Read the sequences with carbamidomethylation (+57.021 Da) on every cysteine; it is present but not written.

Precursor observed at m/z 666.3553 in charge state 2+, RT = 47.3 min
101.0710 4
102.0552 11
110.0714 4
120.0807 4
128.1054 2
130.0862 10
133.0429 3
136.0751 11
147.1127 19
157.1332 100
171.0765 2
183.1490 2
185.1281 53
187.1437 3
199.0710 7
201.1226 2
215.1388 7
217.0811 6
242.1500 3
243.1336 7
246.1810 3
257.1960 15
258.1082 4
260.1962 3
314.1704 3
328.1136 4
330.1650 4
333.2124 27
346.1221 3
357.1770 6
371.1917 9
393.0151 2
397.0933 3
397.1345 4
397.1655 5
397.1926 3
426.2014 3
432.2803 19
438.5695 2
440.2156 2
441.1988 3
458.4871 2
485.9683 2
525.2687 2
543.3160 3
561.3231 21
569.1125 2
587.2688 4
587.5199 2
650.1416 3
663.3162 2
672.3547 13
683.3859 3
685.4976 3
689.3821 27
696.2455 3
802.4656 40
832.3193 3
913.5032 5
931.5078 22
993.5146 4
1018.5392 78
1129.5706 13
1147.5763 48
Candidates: {"ALESQ[Deamidated]LQEVSVK": "near certain"}
Theoretical neutral mass: 1330.6980 Da | Precursor error: -1.5 ppm | Matched intensity: 84% | Bond coverage: 10 of 11 | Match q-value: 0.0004 | Observed mass: 1330.696 Da | Residues the ladder does not order: A1-L2
Matched peaks:
101.0710 4 immonium Q
102.0552 11 immonium E
110.0714 4 unknown
120.0807 4 unknown
128.1054 2 unknown
130.0862 10 y1-NH3+
133.0429 3 unknown
136.0751 11 unknown
147.1127 19 y1+
157.1332 100 a2+
171.0765 2 unknown
183.1490 2 unknown
185.1281 53 b2+
187.1437 3 unknown
199.0710 7 int(ES-H2O)
201.1226 2 unknown
215.1388 7 int(LE-CO)
217.0811 6 int(ES)
242.1500 3 int(LQ)
243.1336 7 int(LE)
246.1810 3 y2+
257.1960 15 unknown
258.1082 4 int(QE)
260.1962 3 unknown
314.1704 3 b3+
328.1136 4 int(ESQ[Deamidated]-H2O)
330.1650 4 int(LES)
333.2124 27 y3+
346.1221 3 int(ESQ[Deamidated])
357.1770 6 int(QEV)
371.1917 9 int(Q[Deamidated]LQ)
393.0151 2 unknown
397.0933 3 unknown
397.1345 4 unknown
397.1655 5 unknown
397.1926 3 unknown
426.2014 3 unknown
432.2803 19 y4+
438.5695 2 unknown
440.2156 2 unknown
441.1988 3 unknown
458.4871 2 unknown
485.9683 2 unknown
525.2687 2 unknown
543.3160 3 y5-H2O+
561.3231 21 y5+
569.1125 2 unknown
587.2688 4 unknown
587.5199 2 unknown
650.1416 3 unknown
663.3162 2 unknown
672.3547 13 y6-NH3+
683.3859 3 unknown
685.4976 3 unknown
689.3821 27 y6+
696.2455 3 unknown
802.4656 40 y7+
832.3193 3 unknown
913.5032 5 y8-H2O+
931.5078 22 y8+
993.5146 4 unknown
1018.5392 78 y9+
1129.5706 13 y10-H2O+
1147.5763 48 y10+

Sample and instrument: The sample was taken from Schistosoma mansoni. Digestion enzyme: trypsin. MS instrument: Q Exactive HF.